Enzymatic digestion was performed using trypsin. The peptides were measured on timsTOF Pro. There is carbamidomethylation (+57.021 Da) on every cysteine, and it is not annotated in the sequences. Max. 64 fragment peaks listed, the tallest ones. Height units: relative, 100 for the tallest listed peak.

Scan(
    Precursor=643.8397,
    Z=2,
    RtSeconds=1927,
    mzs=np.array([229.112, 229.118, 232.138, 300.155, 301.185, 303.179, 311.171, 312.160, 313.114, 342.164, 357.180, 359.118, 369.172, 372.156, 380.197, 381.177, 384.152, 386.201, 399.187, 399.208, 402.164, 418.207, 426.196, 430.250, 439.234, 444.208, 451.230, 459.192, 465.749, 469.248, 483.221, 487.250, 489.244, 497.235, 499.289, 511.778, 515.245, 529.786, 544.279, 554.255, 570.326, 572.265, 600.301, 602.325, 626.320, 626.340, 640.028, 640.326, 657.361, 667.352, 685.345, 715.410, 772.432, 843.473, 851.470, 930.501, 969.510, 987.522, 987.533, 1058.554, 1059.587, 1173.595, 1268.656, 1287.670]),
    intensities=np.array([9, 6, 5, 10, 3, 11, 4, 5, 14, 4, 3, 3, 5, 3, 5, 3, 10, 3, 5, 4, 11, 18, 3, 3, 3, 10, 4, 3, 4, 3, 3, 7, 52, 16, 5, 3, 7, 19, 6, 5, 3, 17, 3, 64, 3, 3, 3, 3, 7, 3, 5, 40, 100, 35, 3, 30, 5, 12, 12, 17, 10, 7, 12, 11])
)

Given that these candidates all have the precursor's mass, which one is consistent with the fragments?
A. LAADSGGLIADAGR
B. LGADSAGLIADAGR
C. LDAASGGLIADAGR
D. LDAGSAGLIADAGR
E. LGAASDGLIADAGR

Answer: D, LDAGSAGLIADAGR. b and y ions with a match: 11 for A, 16 for B, 16 for C, 21 for D and 11 for E.

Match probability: 99%
Fragment ions: 229.118: b2, 232.138: y2, 300.155: b3, 303.179: y3, 357.180: b4, 418.207: y4, 426.196: b5-H2O, 444.208: b5, 465.749: y10²⁺, 487.250: a6, 489.244: y5, 497.235: b6-H2O, 515.245: b6, 529.786: y12²⁺, 554.255: b7-H2O, 572.265: b7, 602.325: y6, 657.361: a8, 667.352: b8-H2O, 685.345: b8, 715.410: y7, 772.432: y8, 843.473: y9, 851.470: b10-H2O, 930.501: y10, 969.510: y11-H2O, 987.522: y11, 1058.554: y12, 1173.595: y13